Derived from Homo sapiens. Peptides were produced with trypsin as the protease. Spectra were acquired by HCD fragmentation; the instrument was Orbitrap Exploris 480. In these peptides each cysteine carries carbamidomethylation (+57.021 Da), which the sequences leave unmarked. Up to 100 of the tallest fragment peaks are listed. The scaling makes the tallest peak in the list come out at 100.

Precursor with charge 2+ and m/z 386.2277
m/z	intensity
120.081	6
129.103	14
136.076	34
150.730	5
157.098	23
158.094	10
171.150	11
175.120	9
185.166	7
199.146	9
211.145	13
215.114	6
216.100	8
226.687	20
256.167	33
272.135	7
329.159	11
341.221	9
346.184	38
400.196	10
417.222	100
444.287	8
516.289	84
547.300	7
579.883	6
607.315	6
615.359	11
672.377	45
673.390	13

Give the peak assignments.
y5 417.222, y6 516.289, y8 672.377, y4 346.184, b3 256.167, b2 157.098, a2 129.103, y4-NH3 329.159, y7 615.359, int. VV-CO 171.150, y5-NH3 400.196, y1-NH3 158.094, y1 175.120, int. VV 199.146, y3-NH3 272.135, y2-NH3 215.114

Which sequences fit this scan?
VGVVAGGGR
Probability: 99%
Not ruled out: none in contention

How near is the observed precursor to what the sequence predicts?
+1.2 ppm, based on a calculated m/z of 386.2272.

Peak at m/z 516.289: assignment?
The ion observed at m/z 516.289 is y6. It represents the last 6 residues (VAGGGR), charge 1+.